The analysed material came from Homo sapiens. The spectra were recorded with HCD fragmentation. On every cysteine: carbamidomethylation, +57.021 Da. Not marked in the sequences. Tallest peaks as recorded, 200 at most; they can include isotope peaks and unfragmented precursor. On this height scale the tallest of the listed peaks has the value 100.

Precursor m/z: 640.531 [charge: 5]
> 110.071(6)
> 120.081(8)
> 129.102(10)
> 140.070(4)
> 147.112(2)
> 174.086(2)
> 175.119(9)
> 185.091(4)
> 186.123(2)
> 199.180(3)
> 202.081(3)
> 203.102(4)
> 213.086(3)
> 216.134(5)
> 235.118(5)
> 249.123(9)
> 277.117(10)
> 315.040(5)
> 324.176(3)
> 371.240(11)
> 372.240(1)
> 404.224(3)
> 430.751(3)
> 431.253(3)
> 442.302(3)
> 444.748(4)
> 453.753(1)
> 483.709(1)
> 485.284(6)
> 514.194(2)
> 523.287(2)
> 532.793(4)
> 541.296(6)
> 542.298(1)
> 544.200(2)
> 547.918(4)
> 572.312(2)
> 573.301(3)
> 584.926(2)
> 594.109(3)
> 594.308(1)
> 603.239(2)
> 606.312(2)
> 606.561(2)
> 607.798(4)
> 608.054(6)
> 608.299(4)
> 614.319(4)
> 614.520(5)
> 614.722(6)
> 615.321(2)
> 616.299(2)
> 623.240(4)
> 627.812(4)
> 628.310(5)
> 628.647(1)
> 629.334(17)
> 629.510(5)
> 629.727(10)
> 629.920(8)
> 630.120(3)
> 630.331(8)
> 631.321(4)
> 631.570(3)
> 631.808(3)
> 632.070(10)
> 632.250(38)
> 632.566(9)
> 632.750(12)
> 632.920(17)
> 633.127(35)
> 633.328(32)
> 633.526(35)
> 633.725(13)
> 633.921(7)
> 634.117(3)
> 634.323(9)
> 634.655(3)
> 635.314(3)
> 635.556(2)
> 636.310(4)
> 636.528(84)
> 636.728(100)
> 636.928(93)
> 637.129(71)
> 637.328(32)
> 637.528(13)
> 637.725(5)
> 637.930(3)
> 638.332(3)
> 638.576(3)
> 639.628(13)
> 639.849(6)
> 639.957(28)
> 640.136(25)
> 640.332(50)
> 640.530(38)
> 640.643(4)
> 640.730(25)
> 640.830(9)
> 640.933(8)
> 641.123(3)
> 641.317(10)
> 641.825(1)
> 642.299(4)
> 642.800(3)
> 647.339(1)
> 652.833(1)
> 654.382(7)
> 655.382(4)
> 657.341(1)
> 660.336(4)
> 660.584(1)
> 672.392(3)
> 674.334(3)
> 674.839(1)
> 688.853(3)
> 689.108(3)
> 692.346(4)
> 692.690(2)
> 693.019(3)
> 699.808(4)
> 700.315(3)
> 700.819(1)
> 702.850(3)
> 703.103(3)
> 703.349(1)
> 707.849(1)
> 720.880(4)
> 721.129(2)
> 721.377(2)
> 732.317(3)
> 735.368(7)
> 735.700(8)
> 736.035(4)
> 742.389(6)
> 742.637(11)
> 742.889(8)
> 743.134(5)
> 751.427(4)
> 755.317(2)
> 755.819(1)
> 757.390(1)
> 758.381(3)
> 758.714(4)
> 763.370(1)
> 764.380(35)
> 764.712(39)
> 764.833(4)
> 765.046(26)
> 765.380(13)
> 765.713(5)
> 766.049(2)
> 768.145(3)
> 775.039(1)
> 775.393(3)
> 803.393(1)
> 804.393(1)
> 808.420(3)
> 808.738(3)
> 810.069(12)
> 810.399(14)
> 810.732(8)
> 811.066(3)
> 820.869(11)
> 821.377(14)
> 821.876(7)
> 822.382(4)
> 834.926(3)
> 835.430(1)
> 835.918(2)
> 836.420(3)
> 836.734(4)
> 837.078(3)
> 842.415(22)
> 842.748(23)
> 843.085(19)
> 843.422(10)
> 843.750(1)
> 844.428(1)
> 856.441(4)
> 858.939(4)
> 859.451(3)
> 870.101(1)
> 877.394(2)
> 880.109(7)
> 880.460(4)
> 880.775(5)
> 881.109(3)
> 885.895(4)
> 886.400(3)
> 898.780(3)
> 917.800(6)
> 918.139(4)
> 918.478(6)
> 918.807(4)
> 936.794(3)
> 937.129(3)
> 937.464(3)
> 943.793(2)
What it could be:
- (+43.01)-LYKLLPHSEYSRPNRVPFNSQGSNPVR [90%]
Modifications: carbamylation on the N-terminus
Protein match: WD repeat-containing protein 20 (WDR20, Q8TBZ3)
Protein positions: 23-49
Neutral mass: 3197.619 Da
Order not fixed by the main ion series: L1-K3, Y10-R12, P13-R15, V16-S20, P25-V26
Fragment annotation: 110.071 is imm(H), 120.081 is imm(F), 129.102 is a1, 175.119 is y1, 186.123 is y3++, 371.240 is y3, 372.240 is y3 isotope, 485.284 is y4, 572.312 is y5, 629.334 is y6, 633.328 is b15+++, 636.928 is precursor-H2O^5, 637.129 is precursor-NH3^5, 637.328 is precursor-NH3^5 isotope, 637.528 is precursor-NH3^5 2nd isotope, 637.725 is precursor-NH3^5 3rd isotope, 640.530 is precursor^5, 640.730 is precursor^5 isotope, 640.933 is precursor^5 2nd isotope, 692.346 is y18+++, 720.880 is y13-NH3++, 721.377 is y13-NH3++ isotope, 735.368 is y19+++, 735.700 is y19+++ isotope, 736.035 is y19+++ 2nd isotope, 757.390 is y7, 764.380 is y20+++, 764.712 is y20+++ isotope, 765.046 is y20+++ 2nd isotope, 765.380 is y20+++ 3rd isotope, 810.069 is y21+++, 810.399 is y21+++ isotope, 810.732 is y21+++ 2nd isotope, 811.066 is y21+++ 3rd isotope, 834.926 is y15++, 835.430 is y15++ isotope, 842.415 is y22+++, 842.748 is y22+++ isotope, 843.085 is y22+++ 2nd isotope, 843.422 is y22+++ 3rd isotope, 880.109 is y23+++, 917.800 is y24+++, 918.139 is y24+++ isotope, 918.478 is y24+++ 2nd isotope, 918.807 is y24+++ 3rd isotope